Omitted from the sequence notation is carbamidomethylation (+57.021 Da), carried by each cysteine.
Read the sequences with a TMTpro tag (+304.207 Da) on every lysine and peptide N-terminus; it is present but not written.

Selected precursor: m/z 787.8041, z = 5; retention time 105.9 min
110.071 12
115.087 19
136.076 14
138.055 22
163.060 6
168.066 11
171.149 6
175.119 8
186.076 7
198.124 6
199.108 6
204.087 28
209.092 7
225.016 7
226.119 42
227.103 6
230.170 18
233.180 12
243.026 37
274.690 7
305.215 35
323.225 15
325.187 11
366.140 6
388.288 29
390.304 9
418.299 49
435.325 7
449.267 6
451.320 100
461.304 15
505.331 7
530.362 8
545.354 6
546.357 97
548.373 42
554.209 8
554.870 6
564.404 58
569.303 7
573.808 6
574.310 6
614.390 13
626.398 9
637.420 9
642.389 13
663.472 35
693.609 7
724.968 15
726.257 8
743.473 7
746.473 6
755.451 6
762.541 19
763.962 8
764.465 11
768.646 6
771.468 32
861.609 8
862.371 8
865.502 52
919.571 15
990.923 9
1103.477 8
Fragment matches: y1 +K at 451.320 | y2 +L at 564.404 | y3 +V at 663.472 | y4 +V at 762.541 | y5 +V at 861.609 | b1 +I at 418.299 | b2 +Q at 546.357 | b4 +PQ at 771.468 | a1 at 390.304 | a4 at 743.473 | int. PQV at 325.187 | int. PPDED at 554.209 | Imm-H at 110.071 | whole tag at 305.215
Peptide call: IQPQPPDEDGDHS(+79.97)DKEDEQPQVVVLK
Reliability: 90%
Modifications: phosphorylation on S13
Molecular formula: C149[13C]21H272N37[15N]6O60P
Calculated mass: 3933.9819 Da
Share of listed intensity explained: 43%
Bonds covered: 8 of 25
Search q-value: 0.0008
Protein match: Uncharacterized protein KIAA1143 (KIAA1143, Q96AT1)
Residues whose order the peaks leave open: P3-Q4, P5-Q21

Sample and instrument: The specimen is from Homo sapiens. Sample details: material: cortical organoids. The protein sample was treated with trypsin for digestion. Tandem mass spectra were obtained on Orbitrap Fusion Lumos by means of HCD fragmentation.